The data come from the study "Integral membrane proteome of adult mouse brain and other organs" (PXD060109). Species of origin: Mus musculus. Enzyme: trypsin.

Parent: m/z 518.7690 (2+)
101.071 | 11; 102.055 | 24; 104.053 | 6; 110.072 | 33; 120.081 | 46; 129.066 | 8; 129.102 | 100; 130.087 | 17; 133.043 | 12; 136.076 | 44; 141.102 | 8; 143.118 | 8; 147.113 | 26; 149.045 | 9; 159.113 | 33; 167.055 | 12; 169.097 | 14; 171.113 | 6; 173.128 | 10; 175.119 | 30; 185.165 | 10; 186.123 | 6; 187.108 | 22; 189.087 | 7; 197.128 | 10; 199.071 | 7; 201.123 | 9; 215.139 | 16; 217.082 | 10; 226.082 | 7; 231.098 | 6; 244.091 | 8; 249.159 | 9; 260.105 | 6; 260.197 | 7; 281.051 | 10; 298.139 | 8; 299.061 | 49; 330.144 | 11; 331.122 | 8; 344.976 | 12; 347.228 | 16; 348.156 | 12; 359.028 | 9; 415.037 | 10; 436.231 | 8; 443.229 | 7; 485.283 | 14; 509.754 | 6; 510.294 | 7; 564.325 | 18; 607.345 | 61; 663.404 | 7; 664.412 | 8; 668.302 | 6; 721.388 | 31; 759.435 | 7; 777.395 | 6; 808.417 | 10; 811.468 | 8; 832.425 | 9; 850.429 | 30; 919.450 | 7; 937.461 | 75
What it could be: {"VSENP[Oxidation]FSIK": 0.65}
Neutral mass: 1035.523 Da
Fragment ions: 102.06 imm(E) | 120.08 imm(F) | 129.10 y1-H2O | 130.09 y1-NH3 | 147.11 y1 | 159.11 a2 | 169.10 b2-H2O | 187.11 b2 | 260.20 y2 | 298.14 b3-H2O | 330.14 P[Oxidation]FS-H2O internal | 331.12 SEN internal | 347.23 y3 | 348.16 P[Oxidation]FS internal | 607.35 y5 | 721.39 y6 | 832.43 y7-H2O | 850.43 y7 | 919.45 y8-H2O | 937.46 y8